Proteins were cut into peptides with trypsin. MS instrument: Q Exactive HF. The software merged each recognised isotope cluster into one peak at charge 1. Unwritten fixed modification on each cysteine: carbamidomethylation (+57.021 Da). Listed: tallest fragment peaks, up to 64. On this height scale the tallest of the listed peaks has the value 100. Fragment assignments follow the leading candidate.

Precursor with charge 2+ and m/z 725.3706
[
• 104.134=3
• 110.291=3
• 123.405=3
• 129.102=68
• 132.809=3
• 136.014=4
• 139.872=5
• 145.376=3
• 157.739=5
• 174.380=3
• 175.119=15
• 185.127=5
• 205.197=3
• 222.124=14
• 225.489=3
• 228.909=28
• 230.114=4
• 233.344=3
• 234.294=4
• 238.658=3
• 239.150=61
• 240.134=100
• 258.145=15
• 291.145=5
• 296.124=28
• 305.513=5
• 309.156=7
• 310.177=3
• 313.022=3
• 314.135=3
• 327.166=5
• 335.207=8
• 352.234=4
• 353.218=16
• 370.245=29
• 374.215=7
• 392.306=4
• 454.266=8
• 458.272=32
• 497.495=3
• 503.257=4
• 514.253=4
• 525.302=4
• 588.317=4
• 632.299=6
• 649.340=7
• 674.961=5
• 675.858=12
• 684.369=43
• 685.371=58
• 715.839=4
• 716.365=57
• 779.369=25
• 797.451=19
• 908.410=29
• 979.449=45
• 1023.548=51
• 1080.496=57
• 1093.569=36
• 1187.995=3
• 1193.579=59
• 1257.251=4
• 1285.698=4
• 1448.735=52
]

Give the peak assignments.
{"y1 +R": 175.119, "y3 +AQ": 374.215, "y4 +E": 503.257, "y5 +E": 632.299, "y6 +F": 779.369, "y7 +E": 908.410, "y8 +A": 979.449, "y9 +T": 1080.496, "y10 +L": 1193.579, "b3 +QKL": 370.245, "b2-18": 239.150, "b2-17": 240.134, "b3-18": 352.234, "b3-17": 353.218, "b4-17": 454.266, "b5-17": 525.302, "parent-18^2": 716.365}

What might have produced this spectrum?
QKLTAEFEEAQR, probability 99%